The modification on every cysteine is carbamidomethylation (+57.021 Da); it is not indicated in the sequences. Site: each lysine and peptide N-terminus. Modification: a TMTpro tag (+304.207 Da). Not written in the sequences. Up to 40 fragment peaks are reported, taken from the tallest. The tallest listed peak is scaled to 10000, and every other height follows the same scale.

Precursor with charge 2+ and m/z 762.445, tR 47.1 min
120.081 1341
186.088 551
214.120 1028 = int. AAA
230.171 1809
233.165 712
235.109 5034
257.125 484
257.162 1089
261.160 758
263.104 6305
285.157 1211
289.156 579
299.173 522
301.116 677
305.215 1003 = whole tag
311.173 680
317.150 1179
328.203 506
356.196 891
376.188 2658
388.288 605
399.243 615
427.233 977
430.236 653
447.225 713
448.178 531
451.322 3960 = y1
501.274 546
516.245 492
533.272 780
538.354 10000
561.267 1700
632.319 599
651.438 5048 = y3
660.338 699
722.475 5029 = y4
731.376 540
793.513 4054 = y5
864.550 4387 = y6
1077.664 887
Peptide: M[Oxidation]AHAAASIK (90%)
Monoisotopic mass: 1522.8787 Da
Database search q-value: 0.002
Measured neutral mass: 1522.875 Da
Stretches of unproven order: M1-H3, S7-I8

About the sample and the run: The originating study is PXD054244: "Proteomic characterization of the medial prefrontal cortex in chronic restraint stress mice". In terms of species, the sample is from Mus musculus. Sample details: material: medial prefrontal cortex. Proteolysis was carried out with trypsin. What were the spectra measured on? Orbitrap Fusion Lumos.